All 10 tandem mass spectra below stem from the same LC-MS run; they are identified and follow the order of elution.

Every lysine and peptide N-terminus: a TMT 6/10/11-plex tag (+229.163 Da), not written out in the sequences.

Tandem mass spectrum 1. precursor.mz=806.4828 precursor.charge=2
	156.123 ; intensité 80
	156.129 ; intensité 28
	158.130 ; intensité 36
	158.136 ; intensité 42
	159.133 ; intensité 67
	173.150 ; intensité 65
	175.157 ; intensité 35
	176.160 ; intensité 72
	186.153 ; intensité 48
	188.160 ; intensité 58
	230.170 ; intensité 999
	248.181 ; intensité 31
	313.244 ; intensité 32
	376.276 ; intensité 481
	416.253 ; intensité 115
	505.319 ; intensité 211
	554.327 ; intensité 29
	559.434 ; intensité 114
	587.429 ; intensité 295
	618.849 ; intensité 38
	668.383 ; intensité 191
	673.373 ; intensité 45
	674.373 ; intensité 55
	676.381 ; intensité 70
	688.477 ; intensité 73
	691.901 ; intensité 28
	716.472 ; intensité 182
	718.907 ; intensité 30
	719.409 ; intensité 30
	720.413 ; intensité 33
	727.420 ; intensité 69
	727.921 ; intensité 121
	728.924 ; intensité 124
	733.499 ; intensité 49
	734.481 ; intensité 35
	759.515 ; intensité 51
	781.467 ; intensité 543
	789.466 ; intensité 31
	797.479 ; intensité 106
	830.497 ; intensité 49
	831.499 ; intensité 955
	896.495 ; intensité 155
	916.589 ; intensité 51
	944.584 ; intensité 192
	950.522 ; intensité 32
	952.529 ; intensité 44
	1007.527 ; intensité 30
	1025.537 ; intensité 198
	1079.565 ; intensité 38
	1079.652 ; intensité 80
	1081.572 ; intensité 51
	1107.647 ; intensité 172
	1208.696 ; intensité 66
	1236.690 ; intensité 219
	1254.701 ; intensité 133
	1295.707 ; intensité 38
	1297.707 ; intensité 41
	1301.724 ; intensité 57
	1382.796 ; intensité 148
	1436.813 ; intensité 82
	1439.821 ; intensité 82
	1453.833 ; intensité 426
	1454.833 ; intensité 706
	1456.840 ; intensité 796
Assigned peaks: y1 at 376.276, y2 at 505.319, y3 at 668.383, y4 at 781.467, y5 at 896.495, y6 at 1025.537, b1 at 587.429, b2 at 716.472, b3 at 831.499, b4 at 944.584, b5 at 1107.647, b5^2 at 554.327, b6 at 1236.690, b6^2 at 618.849, y6-18 at 1007.527, a1 at 559.434, a2 at 688.477, a4 at 916.589, a5 at 1079.652, a6 at 1208.696, prec-18^2 at 797.479, whole tag at 230.170
Best match: KEDLYEK (confidence 99%)
Precursor mass error: +1.4 ppm; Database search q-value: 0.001; Organism: Drosophila melanogaster; Observed mass: 1610.951 Da; Residues whose order the peaks leave open: none

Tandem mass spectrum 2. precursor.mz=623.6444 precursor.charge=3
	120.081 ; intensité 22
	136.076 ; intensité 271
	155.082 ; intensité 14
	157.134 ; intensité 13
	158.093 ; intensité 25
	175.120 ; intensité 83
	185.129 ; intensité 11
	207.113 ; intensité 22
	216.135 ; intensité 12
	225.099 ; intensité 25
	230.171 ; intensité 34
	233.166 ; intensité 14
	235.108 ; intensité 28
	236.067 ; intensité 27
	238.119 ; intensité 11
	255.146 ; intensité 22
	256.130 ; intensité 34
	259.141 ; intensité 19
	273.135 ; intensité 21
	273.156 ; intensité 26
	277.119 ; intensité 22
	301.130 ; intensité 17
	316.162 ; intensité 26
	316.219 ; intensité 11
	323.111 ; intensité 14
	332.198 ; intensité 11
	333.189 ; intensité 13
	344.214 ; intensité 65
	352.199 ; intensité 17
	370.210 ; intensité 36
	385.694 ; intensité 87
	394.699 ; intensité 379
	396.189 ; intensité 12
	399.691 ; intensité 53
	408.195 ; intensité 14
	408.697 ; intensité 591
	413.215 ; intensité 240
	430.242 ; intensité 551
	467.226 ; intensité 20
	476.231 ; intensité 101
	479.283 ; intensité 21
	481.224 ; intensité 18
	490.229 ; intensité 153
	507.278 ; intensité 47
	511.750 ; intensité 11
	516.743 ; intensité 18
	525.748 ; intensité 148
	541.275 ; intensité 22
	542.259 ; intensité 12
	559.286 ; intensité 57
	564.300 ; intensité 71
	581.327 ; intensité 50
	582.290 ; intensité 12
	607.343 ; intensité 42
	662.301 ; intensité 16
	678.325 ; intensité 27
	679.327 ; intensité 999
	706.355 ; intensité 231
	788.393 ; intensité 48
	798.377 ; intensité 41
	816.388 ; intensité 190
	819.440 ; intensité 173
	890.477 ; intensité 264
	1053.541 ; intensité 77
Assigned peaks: y1 at 175.120, y3 at 333.189, y4 at 430.242, y5 at 559.286, y6 at 706.355, y7 at 819.440, y8 at 890.477, y9 at 1053.541, b1 at 344.214, b2 at 507.278, b3 at 564.300, b4 at 679.327, b5 at 816.388, b5^2 at 408.697, b6^2 at 490.229, b7^2 at 525.748, b8^2 at 582.290, y1-17 at 158.093, y2-17 at 259.141, y3-17 at 316.162, y4-17 at 413.215, y4-17^2 at 207.113, y5-18 at 541.275, y5-17 at 542.259, b4-17 at 662.301, b5-18 at 798.377, b5-18^2 at 399.691, b6-18^2 at 481.224, b7-18^2 at 516.743, a1 at 316.219, a2 at 479.283, a5 at 788.393, internal PG at 155.082, internal AI-28 at 157.134, internal AI at 185.129, internal YA at 235.108, internal PGT-18 at 238.119, internal PGT at 256.130, internal HY-28 at 273.135, internal FE at 277.119, internal HY at 301.130, internal AIF at 332.198, imm(F) at 120.081, imm(Y) at 136.076, whole tag at 230.171
Best match: NYGDHYAIFEPGTR (confidence 99%)
Precursor mass error: +3.1 ppm; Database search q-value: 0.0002; Organism: Drosophila melanogaster; Observed mass: 1867.911 Da; Residues whose order the peaks leave open: G12-T13

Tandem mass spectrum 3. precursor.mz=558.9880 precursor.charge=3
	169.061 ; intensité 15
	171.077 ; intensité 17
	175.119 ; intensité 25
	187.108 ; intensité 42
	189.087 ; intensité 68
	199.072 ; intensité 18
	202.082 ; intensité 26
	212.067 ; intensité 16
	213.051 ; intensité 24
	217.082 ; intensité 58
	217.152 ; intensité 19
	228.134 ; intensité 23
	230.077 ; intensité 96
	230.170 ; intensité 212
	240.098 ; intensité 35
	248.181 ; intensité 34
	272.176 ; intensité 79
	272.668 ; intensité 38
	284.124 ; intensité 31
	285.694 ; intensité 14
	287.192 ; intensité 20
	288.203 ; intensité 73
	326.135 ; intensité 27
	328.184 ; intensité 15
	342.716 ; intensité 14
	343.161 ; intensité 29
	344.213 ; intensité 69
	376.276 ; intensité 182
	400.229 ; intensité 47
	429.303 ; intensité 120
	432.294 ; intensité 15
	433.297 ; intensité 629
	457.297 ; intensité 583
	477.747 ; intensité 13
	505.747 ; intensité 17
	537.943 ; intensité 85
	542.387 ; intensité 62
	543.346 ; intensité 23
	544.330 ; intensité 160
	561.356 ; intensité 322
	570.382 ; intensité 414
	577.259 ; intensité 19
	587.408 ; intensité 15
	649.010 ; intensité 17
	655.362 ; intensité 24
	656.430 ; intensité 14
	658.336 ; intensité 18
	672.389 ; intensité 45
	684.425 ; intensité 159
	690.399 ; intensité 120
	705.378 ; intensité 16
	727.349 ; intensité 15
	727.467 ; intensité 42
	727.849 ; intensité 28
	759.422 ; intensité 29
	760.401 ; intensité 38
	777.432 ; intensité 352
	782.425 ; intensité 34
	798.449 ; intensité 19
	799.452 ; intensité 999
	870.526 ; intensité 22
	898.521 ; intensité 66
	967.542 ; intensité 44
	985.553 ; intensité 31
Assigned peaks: y1 at 376.276, y2 at 433.297, y2^2 at 217.152, y3 at 561.356, y4 at 690.399, y5 at 777.432, b1 at 287.192, b2 at 344.213, b3 at 457.297, b4 at 570.382, b5 at 684.425, b6 at 799.452, b7 at 898.521, b8 at 985.553, y3-18 at 543.346, y3-17 at 544.330, y3-17^2 at 272.668, y4-18 at 672.389, y5-18 at 759.422, y5-17 at 760.401, b6-17 at 782.425, b8-18 at 967.542, a3 at 429.303, a4 at 542.387, a5 at 656.430, a7 at 870.526, internal VS at 187.108, internal SE-28 at 189.087, internal SE-18 at 199.072, internal ND-28 at 202.082, internal SE at 217.082, internal IN at 228.134, internal ND at 230.077, internal IND at 343.161, whole tag at 230.170
Best match: GGLINDVSEQGK (confidence 99%)
Precursor mass error: +4.0 ppm; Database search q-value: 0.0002; Organism: Drosophila melanogaster; Observed mass: 1673.942 Da; Residues whose order the peaks leave open: none

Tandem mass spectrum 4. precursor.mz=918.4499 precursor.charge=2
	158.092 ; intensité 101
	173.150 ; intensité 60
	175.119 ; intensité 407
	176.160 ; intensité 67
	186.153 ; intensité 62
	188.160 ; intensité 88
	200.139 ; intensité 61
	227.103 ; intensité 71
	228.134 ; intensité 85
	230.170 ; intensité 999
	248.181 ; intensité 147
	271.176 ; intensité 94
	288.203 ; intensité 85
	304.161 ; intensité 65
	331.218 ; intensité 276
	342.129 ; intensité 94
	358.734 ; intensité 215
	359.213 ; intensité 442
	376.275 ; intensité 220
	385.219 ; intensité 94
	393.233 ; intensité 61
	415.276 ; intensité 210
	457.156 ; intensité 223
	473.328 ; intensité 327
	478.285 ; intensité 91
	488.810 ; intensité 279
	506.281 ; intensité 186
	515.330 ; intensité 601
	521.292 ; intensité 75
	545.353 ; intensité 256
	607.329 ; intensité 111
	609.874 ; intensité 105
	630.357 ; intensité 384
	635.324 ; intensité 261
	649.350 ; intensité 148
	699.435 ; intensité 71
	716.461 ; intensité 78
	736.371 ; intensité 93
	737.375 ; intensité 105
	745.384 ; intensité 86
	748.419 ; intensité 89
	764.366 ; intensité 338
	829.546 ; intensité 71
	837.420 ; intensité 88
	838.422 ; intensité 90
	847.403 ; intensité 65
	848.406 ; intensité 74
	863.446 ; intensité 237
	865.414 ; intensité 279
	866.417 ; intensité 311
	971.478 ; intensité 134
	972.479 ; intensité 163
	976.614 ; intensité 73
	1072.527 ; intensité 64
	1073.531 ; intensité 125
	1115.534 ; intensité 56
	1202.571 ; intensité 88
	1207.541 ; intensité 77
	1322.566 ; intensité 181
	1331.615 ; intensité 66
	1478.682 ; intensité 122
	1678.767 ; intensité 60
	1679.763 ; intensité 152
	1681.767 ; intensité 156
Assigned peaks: y1 at 175.119, y2 at 288.203, y4 at 515.330, y5 at 630.357, y6 at 745.384, y8 at 971.478, y9 at 1072.527, b1 at 359.213, b2 at 506.281, b3 at 635.324, b4 at 764.366, b5 at 865.414, y1-17 at 158.092, y2-17 at 271.176, y3-17 at 385.219, b5-18 at 847.403, a1 at 331.218, a2 at 478.285, a3 at 607.329, a4 at 736.371, a5 at 837.420, internal PED at 342.129, internal PEDD at 457.156, whole tag at 230.170, a5+i at 838.422, b5+i at 866.417, y8+i at 972.479
Best match: EFEETPEDDLNLR (confidence 99%)
Precursor mass error: +3.5 ppm; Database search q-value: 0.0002; Organism: Drosophila melanogaster; Observed mass: 1834.885 Da; Residues whose order the peaks leave open: P6-E7, L10-N11

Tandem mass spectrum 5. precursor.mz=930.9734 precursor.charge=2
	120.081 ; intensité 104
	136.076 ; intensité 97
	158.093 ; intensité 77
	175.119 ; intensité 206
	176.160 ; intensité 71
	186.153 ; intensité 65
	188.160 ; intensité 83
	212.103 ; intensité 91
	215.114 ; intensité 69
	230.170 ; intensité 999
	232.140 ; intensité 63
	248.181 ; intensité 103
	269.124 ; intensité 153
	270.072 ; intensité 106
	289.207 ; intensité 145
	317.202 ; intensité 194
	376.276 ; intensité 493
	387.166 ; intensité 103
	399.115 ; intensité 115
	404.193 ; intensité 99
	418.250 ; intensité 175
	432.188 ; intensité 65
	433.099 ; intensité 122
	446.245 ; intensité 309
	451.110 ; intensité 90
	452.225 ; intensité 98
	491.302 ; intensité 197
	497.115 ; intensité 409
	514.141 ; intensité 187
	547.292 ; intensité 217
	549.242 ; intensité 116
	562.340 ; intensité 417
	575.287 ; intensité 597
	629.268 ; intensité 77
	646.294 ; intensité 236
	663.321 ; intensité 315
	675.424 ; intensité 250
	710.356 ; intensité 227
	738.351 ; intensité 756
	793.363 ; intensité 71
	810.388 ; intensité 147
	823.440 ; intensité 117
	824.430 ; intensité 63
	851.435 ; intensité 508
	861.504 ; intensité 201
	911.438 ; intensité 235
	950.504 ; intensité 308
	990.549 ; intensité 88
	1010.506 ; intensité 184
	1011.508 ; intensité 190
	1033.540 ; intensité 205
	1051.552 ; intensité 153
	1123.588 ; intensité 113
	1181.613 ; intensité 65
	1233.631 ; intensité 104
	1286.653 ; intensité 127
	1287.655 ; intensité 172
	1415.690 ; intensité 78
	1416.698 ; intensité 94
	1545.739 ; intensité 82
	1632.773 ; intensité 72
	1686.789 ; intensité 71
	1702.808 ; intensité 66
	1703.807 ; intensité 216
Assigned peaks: y1 at 175.119, y2 at 232.140, y4 at 452.225, y6 at 663.321, y7 at 810.388, y8 at 911.438, y9 at 1010.506, y10 at 1123.588, y11 at 1286.653, y12 at 1415.690, b1 at 317.202, b2 at 446.245, b3 at 575.287, b4 at 738.351, b5 at 851.435, b6 at 950.504, b7 at 1051.552, y1-17 at 158.093, y2-17 at 215.114, y5-17 at 549.242, y6-17 at 646.294, y7-17 at 793.363, b7-18 at 1033.540, a1 at 289.207, a2 at 418.250, a3 at 547.292, a4 at 710.356, a5 at 823.440, internal PN at 212.103, internal PNG at 269.124, internal PNGY at 432.188, imm(F) at 120.081, imm(Y) at 136.076, whole tag at 230.170, y9+i at 1011.508, y11+i at 1287.655, y12+i at 1416.698
Best match: SEEYIVTFPNGYGR (confidence 99%)
Precursor mass error: +3.5 ppm; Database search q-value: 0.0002; Observed mass: 1859.932 Da; Residues whose order the peaks leave open: P9-N10, G11-Y12

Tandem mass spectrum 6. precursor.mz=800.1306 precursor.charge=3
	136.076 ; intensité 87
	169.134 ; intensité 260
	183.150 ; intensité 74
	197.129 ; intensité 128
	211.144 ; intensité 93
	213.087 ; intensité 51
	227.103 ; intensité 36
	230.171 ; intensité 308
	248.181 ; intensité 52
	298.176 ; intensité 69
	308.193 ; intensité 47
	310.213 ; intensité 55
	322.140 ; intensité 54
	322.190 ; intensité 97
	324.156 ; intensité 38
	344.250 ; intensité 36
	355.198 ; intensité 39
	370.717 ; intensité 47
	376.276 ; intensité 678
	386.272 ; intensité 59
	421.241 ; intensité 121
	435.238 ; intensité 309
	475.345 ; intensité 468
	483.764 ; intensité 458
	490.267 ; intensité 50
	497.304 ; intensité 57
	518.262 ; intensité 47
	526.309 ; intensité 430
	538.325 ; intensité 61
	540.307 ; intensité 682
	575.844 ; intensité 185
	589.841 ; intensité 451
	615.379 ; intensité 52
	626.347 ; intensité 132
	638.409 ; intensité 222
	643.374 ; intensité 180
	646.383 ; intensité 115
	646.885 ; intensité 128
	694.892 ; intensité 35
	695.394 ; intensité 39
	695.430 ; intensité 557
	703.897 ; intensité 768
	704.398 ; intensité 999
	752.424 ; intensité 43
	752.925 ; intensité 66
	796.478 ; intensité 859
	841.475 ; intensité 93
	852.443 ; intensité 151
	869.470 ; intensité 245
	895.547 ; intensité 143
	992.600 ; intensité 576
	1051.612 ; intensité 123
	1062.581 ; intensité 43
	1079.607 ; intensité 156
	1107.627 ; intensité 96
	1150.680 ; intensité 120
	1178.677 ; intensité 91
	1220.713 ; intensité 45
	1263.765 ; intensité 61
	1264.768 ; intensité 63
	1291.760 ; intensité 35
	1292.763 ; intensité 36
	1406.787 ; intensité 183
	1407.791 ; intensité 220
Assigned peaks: y1 at 376.276, y2 at 475.345, y3 at 638.409, y4 at 695.430, y5 at 796.478, y6 at 895.547, y7 at 992.600, y8 at 1107.627, y9 at 1220.713, b1 at 386.272, b3 at 643.374, b3^2 at 322.190, b4^2 at 370.717, b5 at 869.470, b5^2 at 435.238, b6^2 at 483.764, b7 at 1079.607, b7^2 at 540.307, b8 at 1178.677, b8^2 at 589.841, b9 at 1291.760, b9^2 at 646.383, b10 at 1406.787, b10^2 at 703.897, b11^2 at 752.424, b2-17 at 497.304, b3-17 at 626.347, b5-17 at 852.443, b7-17 at 1062.581, b10-18^2 at 694.892, a3 at 615.379, a5 at 841.475, a7 at 1051.612, a8 at 1150.680, a9 at 1263.765, internal PV-28 at 169.134, internal PL-28 at 183.150, internal PV at 197.129, internal PL at 211.144, internal DP at 213.087, internal EP at 227.103, internal PVT at 298.176, internal PLV at 310.213, internal TGY at 322.140, internal PEP at 324.156, internal PVTG at 355.198, internal PVTGY at 518.262, internal PLVLD at 538.325, imm(Y) at 136.076, whole tag at 230.171, b9^2+i at 646.885, b10-18^2+i at 695.394, b10^2+i at 704.398, b11^2+i at 752.925, a9+i at 1264.768, b9+i at 1292.763, b10+i at 1407.791
Best match: RQEPEPLVLDPVTGYVK (confidence 99%)
Precursor mass error: +1.1 ppm; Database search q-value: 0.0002; Observed mass: 2397.370 Da; Residues whose order the peaks leave open: Q2-E3

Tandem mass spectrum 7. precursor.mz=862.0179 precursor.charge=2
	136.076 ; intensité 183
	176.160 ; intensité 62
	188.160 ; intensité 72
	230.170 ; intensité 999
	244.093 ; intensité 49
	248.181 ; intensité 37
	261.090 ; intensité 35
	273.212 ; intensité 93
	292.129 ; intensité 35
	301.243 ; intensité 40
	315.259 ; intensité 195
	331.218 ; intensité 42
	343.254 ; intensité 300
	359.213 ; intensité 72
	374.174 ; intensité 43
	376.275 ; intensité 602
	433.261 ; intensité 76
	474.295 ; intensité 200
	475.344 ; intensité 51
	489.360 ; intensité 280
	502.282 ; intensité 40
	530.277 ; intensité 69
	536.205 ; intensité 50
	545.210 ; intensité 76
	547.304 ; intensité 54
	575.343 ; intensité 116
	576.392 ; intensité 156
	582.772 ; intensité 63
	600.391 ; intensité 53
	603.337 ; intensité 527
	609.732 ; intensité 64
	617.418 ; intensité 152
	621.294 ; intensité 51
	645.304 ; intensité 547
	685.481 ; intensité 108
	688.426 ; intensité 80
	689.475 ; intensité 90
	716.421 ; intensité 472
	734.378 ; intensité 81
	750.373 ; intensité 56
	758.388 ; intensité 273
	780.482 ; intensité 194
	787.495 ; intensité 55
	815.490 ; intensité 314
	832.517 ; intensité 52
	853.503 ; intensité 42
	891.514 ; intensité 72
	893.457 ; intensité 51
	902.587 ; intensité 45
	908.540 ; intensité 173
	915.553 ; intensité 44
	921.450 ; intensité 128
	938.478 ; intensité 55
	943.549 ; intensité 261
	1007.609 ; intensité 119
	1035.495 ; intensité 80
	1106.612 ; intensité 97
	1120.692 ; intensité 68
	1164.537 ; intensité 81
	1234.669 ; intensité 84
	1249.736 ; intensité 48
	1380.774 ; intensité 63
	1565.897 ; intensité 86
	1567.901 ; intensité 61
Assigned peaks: y1 at 376.275, y2 at 489.360, y3 at 617.418, y4 at 780.482, y5 at 908.540, y6 at 1007.609, y7 at 1120.692, y8 at 1249.736, y9 at 1380.774, b1 at 343.254, b2 at 474.295, b3 at 603.337, b4 at 716.421, b5 at 815.490, b6 at 943.549, b7 at 1106.612, b8 at 1234.669, y3-17 at 600.391, y5-17 at 891.514, a1 at 315.259, a3 at 575.343, a4 at 688.426, a5 at 787.495, a6 at 915.553, prec-17^2 at 853.503, internal ME at 261.090, internal QY at 292.129, internal MEL at 374.174, imm(Y) at 136.076, whole tag at 230.170
Best match: LMELVQYQLK (confidence 99%)
Precursor mass error: +3.3 ppm; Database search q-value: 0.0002; Organism: Drosophila melanogaster; Observed mass: 1722.021 Da; Residues whose order the peaks leave open: none

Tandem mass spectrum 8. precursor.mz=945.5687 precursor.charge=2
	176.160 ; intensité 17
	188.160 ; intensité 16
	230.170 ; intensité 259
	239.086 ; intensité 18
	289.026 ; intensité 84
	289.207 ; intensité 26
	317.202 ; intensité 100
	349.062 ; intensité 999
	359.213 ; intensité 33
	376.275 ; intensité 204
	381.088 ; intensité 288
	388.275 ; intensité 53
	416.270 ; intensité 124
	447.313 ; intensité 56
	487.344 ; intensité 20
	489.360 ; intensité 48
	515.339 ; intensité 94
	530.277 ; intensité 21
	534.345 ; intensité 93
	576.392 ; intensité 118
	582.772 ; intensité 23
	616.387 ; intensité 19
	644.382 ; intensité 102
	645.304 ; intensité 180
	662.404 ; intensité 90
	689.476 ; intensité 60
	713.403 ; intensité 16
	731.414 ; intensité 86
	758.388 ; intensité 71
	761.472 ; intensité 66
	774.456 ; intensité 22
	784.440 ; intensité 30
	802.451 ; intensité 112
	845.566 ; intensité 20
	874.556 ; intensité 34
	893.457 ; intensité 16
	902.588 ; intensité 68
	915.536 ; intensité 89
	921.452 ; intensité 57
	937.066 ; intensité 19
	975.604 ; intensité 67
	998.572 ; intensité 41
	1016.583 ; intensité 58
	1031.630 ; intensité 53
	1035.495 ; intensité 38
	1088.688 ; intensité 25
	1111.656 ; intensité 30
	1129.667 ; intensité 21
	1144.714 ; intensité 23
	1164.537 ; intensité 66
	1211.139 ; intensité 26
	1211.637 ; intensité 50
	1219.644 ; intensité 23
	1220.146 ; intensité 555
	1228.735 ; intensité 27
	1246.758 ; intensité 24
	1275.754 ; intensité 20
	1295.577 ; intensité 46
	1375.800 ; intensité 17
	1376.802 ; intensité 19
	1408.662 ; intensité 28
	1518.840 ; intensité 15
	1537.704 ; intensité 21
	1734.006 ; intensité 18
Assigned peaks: y1 at 376.275, y2 at 447.313, y3 at 534.345, y4 at 662.404, y5 at 761.472, y6 at 874.556, y7 at 975.604, y8 at 1088.688, y10 at 1246.758, y11 at 1375.800, b1 at 317.202, b2 at 416.270, b3 at 515.339, b4 at 644.382, b5 at 731.414, b6 at 802.451, b7 at 915.536, b8 at 1016.583, b9 at 1129.667, b10 at 1228.735, b5-18 at 713.403, b6-18 at 784.440, b8-18 at 998.572, b9-18 at 1111.656, a1 at 289.207, a2 at 388.275, a3 at 487.344, a4 at 616.387, a6 at 774.456, whole tag at 230.170, y11+i at 1376.802
Best match: SVVESAITLVQSAK (confidence 99%)
Precursor mass error: -0.6 ppm; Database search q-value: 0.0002; Observed mass: 1889.123 Da; Residues whose order the peaks leave open: none

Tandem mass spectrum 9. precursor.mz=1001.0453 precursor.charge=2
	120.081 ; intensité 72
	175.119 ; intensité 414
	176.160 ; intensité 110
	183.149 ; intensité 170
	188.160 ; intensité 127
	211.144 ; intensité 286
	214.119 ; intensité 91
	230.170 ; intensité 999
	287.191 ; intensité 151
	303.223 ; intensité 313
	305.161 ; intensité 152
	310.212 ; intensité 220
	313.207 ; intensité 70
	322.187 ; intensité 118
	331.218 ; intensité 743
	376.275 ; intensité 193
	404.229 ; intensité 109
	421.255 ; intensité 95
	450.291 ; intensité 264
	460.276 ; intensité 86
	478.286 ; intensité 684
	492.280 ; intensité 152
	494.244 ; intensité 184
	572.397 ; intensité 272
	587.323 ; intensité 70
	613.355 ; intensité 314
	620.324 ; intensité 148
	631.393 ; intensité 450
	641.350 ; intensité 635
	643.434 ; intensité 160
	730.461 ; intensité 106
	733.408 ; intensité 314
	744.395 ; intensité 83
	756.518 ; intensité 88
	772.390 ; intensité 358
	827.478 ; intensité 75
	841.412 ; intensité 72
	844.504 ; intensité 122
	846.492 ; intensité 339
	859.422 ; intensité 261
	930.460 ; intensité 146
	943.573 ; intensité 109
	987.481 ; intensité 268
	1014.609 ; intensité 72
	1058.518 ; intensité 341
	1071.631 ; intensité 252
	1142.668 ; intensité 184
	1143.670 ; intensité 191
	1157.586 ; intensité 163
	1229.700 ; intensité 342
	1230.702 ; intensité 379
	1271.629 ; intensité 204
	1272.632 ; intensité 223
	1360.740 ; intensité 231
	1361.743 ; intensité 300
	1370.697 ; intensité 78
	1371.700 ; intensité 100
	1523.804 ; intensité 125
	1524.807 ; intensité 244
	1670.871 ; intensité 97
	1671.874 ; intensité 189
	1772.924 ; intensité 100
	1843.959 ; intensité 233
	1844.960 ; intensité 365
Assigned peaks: y1 at 175.119, y2 at 322.187, y3 at 421.255, y5 at 631.393, y6 at 730.461, y7 at 844.504, y8 at 943.573, y9 at 1014.609, y10 at 1071.631, y11 at 1142.668, y12 at 1229.700, y13 at 1360.740, y14 at 1523.804, y15 at 1670.871, b1 at 331.218, b2 at 478.286, b3 at 641.350, b4 at 772.390, b5 at 859.422, b6 at 930.460, b7 at 987.481, b8 at 1058.518, b9 at 1157.586, b10 at 1271.629, b11 at 1370.697, y2-17 at 305.161, y3-17 at 404.229, y7-17 at 827.478, b2-18 at 460.276, b5-18 at 841.412, a1 at 303.223, a2 at 450.291, a3 at 613.355, a4 at 744.395, internal PI-28 at 183.149, internal PI at 211.144, internal VN at 214.119, internal VPI at 310.212, imm(F) at 120.081, whole tag at 230.170, y11+i at 1143.670, y12+i at 1230.702, b10+i at 1272.632, y13+i at 1361.743, b11+i at 1371.700, y15+i at 1671.874
Best match: TFYMSAGAVNVPIVFR (confidence 99%)
Precursor mass error: +0.2 ppm; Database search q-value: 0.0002; Organism: Drosophila melanogaster; Observed mass: 2000.076 Da; Residues whose order the peaks leave open: P12-I13

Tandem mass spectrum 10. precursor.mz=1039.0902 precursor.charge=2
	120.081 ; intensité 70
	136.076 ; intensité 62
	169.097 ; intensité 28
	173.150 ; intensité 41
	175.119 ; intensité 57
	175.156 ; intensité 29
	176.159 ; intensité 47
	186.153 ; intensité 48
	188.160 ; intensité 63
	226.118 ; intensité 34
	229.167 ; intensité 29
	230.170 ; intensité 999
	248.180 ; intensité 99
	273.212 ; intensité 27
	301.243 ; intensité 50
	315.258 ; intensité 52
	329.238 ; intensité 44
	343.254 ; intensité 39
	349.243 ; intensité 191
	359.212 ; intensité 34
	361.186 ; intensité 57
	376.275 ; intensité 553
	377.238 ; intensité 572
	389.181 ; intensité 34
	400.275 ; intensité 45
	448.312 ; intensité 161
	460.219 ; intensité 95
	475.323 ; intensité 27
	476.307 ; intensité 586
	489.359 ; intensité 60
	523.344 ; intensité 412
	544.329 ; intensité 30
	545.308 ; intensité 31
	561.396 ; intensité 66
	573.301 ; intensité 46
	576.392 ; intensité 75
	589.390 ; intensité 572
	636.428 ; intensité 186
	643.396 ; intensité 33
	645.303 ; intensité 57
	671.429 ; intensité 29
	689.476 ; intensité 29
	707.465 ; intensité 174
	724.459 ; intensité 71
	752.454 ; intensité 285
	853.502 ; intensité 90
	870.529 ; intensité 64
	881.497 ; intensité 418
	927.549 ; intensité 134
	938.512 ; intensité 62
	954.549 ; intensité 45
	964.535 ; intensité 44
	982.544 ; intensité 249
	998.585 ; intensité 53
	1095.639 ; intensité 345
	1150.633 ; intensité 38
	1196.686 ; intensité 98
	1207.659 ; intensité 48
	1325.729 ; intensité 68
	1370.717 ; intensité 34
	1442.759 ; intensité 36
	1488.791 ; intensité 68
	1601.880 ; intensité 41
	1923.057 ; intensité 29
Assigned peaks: y1 at 376.275, y2 at 523.344, y3 at 636.428, y4 at 707.465, y5 at 870.529, y6 at 927.549, y7 at 998.585, y8 at 1095.639, y9 at 1196.686, y10 at 1325.729, y11 at 1488.791, y12 at 1601.880, b1 at 377.238, b2 at 476.307, b3 at 589.390, b4 at 752.454, b5 at 881.497, b6 at 982.544, b8 at 1150.633, b9 at 1207.659, b10 at 1370.717, y5-17 at 853.502, b6-18 at 964.535, a1 at 349.243, a2 at 448.312, a3 at 561.396, a4 at 724.459, a6 at 954.549, internal PA at 169.097, internal PAG at 226.118, internal PAGY at 389.181, internal PAGYA at 460.219, internal PAGYAI at 573.301, imm(F) at 120.081, imm(Y) at 136.076, whole tag at 230.170
Best match: FVLYETPAGYAIFK (confidence 99%)
Precursor mass error: -2.1 ppm; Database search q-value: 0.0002; Observed mass: 2076.166 Da; Residues whose order the peaks leave open: none

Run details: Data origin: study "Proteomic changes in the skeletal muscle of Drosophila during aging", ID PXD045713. Sample from Drosophila melanogaster. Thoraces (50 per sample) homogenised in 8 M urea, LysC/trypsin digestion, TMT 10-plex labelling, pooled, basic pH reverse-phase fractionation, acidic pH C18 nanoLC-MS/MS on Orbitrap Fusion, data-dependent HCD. Experimental condition: run type: fraction series; strain: w1118; material: thorax (skeletal muscle), male; mixed conditions: age 1 week and 8 weeks; fraction: 15. The peptides come from proteins digested with trypsin. Fragmentation was carried out by HCD, with Orbitrap Fusion as the instrument.